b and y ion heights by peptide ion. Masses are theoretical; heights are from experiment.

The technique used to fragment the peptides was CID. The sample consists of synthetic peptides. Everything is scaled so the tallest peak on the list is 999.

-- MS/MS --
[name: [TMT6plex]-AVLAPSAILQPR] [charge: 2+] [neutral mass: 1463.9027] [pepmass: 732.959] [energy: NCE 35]
mz	RA	annotation
272.172	40	y2
301.207	260	b1
400.276	430	b2
513.360	579	b3
582.859	30	y11^2+
584.397	619	b4
626.398	30	y5
681.450	10	b5
697.436	30	y6
768.482	20	b6
784.468	30	y7
839.519	140	b7
881.520	999	y8
952.603	609	b8
1065.687	549	b9
1164.710	250	y11
1193.745	110	b10
1290.798	10	b11

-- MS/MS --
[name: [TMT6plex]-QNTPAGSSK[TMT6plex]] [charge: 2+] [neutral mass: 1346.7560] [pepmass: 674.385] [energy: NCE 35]
mz	RA	annotation
358.229	230	b1
376.276	170	y1
388.229	20	y6^2+
463.308	110	y2
472.272	250	b2
495.775	20	y8^2+
550.340	70	y3
573.319	599	b3
607.361	180	y4
741.409	80	b5
775.451	999	y6
798.431	50	b6
876.499	150	y7
885.463	70	b7
972.495	60	b8
990.542	320	y8

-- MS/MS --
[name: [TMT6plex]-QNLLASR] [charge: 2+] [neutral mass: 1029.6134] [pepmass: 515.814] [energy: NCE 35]
mz	RA	annotation
175.119	519	y1
262.151	60	y2
280.182	30	y5^2+
333.188	150	y3
358.229	440	b1
446.272	160	y4
472.272	609	b2
559.356	190	y5
585.356	729	b3
673.399	509	y6
698.440	949	b4
769.477	999	b5
856.509	639	b6

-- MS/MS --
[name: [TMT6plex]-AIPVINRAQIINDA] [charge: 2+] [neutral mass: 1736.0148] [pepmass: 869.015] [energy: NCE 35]
mz	RA	annotation
301.207	150	b1
414.291	230	b2
497.324	40	b7^2+
532.843	20	b8^2+
564.312	10	y10^2+
596.872	50	b9^2+
610.413	80	b4
653.414	100	b10^2+
662.373	10	y12^2+
709.956	110	b11^2+
718.915	70	y13^2+
723.497	30	b5
744.389	20	y7
766.977	160	b12^2+
824.491	999	b13^2+
837.540	80	b6
993.641	20	b7
1014.533	40	y9
1064.678	10	b8
1127.617	20	y10
1192.736	20	b9
1226.685	10	y11
1305.820	30	b10
1323.738	490	y12
1418.905	20	b11
1436.822	40	y13

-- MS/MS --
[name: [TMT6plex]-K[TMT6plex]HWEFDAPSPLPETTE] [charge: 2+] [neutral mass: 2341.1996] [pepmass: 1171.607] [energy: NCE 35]
mz	RA	annotation
576.251	310	y5
587.428	60	b1
689.335	10	y6
724.487	60	b2
735.401	50	b8^2+
778.917	60	b9^2+
786.388	170	y7
827.443	40	b10^2+
873.420	40	y8
878.397	10	y15^2+
883.985	579	b11^2+
910.566	70	b3
932.512	30	b12^2+
970.473	220	y9
997.033	160	b13^2+
1039.609	170	b4
1041.510	440	y10
1047.557	80	b14^2+
1098.080	480	b15^2+
1156.537	20	y11
1186.677	60	b5
1301.704	999	b6
1303.605	40	y12
1372.741	470	b7
1469.794	30	b8
1556.826	140	b9
1618.727	10	y14
1755.786	20	y15
1766.963	300	b11

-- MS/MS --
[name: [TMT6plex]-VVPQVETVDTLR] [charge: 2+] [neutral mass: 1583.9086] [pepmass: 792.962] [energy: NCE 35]
mz	RA	annotation
329.239	300	b1
389.251	190	y3
428.307	380	b2
504.278	10	y4
579.312	20	y10^2+
628.846	20	y11^2+
653.418	40	b4
704.394	90	y6
752.487	50	b5
833.436	40	y7
881.529	80	b6
932.505	40	y8
982.577	30	b7
1060.563	20	y9
1081.646	40	b8
1157.616	999	y10
1196.672	260	b9
1256.684	260	y11
1297.720	20	b10
1410.804	30	b11

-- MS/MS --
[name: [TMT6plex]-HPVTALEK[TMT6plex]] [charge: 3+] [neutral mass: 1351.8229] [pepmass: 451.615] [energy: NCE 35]
mz	RA	annotation
232.645	10	b2^2+
253.163	20	y2^2+
282.179	150	b3^2+
309.705	150	y3^2+
332.703	240	b4^2+
345.223	70	y4^2+
367.229	250	b1
368.221	999	b5^2+
376.276	629	y1
395.747	280	y5^2+
424.763	480	b6^2+
445.281	80	y6^2+
464.282	50	b2
489.285	390	b7^2+
493.808	70	y7^2+
505.318	999	y2
563.350	300	b3
618.402	320	y3
664.398	70	b4
689.440	120	y4
735.435	140	b5
790.487	170	y5
848.519	20	b6

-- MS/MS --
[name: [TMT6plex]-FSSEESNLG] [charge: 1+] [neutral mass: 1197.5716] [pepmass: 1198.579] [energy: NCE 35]
mz	RA	annotation
377.239	180	b1
464.271	260	b2
551.303	290	b3
680.345	609	b4
735.316	10	y7
809.388	999	b5
822.348	150	y8
896.420	470	b6
1010.463	979	b7
1123.547	350	b8

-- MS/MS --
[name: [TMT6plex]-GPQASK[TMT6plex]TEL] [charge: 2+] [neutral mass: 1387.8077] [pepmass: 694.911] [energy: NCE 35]
mz	RA	annotation
287.192	146	b1
362.192	10	y3
384.244	21	b2
512.303	166	b3
514.319	343	b6^2+
551.819	125	y8^2+
564.843	343	b7^2+
583.340	166	b4
629.364	999	b8^2+
670.372	94	b5
719.450	94	y4
806.482	260	y5
877.519	219	y6
1005.578	31	y7
1102.631	333	y8

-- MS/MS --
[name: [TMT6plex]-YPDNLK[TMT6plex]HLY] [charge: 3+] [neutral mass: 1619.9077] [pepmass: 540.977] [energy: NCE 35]
mz	RA	annotation
295.165	85	y2
393.234	64	b1
395.245	85	y4^2+
432.224	149	y3
451.787	43	y5^2+
508.808	425	y6^2+
595.353	999	b6^2+
605.313	468	b3
614.848	64	y8^2+
663.882	404	b7^2+
719.356	106	b4
720.424	43	b8^2+
789.482	43	y4
832.440	21	b5

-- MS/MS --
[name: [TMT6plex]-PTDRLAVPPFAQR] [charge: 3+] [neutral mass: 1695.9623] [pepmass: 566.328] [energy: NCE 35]
mz	RA	annotation
175.119	109	y1
309.672	87	y5^2+
350.203	326	b4^2+
358.198	348	y6^2+
374.215	43	y3
406.745	43	b5^2+
428.271	130	b2
442.264	391	b6^2+
443.251	22	y8^2+
491.798	586	b7^2+
499.793	43	y9^2+
521.283	130	y4
540.324	261	b8^2+
543.298	630	b3
577.843	999	y10^2+
588.851	65	b9^2+
618.336	304	y5
635.357	22	y11^2+
662.385	586	b10^2+
685.881	43	y12^2+
697.903	630	b11^2+
699.399	43	b4
715.389	890	y6
761.933	543	b12^2+
814.457	109	y7
883.520	43	b6
885.494	109	y8
982.588	195	b7
998.578	174	y9

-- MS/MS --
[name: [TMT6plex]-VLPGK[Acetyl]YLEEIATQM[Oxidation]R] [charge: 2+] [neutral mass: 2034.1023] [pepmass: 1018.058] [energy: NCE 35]
mz	RA	annotation
329.239	390	b1
442.323	999	b2
450.213	20	y3
521.829	20	b7^2+
539.375	40	b3
551.261	50	y4
596.397	80	b4
622.298	130	y5
707.413	30	b10^2+
720.364	20	y11^2+
735.382	150	y6
742.932	20	b11^2+
766.502	240	b5
797.401	270	y13^2+
853.943	150	y14^2+
857.485	10	b13^2+
864.424	220	y7
929.566	310	b6
931.003	60	b14^2+
993.467	140	y8
1042.650	160	b7
1106.551	140	y9
1171.692	390	b8
1269.614	190	y10
1300.735	350	b9
1413.819	260	b10
1439.720	30	y11
1484.856	130	b11
1496.741	120	y12
1585.904	20	b12
1593.794	879	y13
1706.878	270	y14
1713.962	70	b13
1860.998	30	b14

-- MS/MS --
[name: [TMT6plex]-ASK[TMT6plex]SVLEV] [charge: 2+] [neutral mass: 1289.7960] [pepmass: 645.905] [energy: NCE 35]
mz	RA	annotation
360.213	20	y3
388.239	20	b2
416.768	140	b4^2+
452.289	230	y6^2+
466.302	519	b5^2+
495.805	10	y7^2+
522.845	669	b6^2+
546.313	30	y5
587.366	999	b7^2+
745.497	20	b3
832.529	20	b4
903.571	30	y6
931.598	40	b5
1044.682	40	b6

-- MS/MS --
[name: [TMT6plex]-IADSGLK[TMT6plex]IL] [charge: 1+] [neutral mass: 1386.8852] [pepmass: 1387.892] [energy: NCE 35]
mz	RA	annotation
529.318	140	b3
602.444	70	y3
616.350	30	b4
673.372	50	b5
715.528	30	y4
772.549	50	y5
786.456	80	b6
859.581	509	y6
974.608	90	y7
1045.646	180	y8
1143.714	999	b7
1256.798	819	b8